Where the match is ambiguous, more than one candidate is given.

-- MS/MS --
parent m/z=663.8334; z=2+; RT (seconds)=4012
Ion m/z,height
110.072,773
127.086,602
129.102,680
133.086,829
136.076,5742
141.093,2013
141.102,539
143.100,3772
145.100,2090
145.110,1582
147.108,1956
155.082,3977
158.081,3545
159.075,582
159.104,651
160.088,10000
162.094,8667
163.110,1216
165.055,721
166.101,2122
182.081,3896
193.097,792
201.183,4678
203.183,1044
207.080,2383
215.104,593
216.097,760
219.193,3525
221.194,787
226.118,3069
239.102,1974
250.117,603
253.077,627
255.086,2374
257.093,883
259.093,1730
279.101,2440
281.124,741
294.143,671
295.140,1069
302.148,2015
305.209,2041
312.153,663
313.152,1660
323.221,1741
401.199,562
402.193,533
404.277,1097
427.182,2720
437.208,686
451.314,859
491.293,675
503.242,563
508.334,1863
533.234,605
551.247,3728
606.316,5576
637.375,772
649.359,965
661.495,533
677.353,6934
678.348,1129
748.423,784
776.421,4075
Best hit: [iTRAQ8plex]-WDAVPGASGY (0.99)
Theoretical neutral mass: 1325.6559 Da; Mass error: -2.7 ppm; Cleavage: one end was not made by the enzyme; Order not shown by the fragments: P5-S8
Peak assignments: 182.081 y1 | 239.102 y2 | 551.247 y6 | 491.293 b1 | 606.316 b2 | 677.353 b3 | 776.421 b4 | 533.234 y6-H2O | 649.359 a3 | 748.423 a4 | 216.097 internal GAS | 226.118 internal PGA | 313.152 internal PGAS | 136.076 Y immonium

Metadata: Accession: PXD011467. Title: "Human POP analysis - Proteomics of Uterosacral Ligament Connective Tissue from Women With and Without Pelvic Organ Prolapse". Taxon: Homo sapiens. The proteins had been digested by trypsin. Instrument for these spectra: Q Exactive.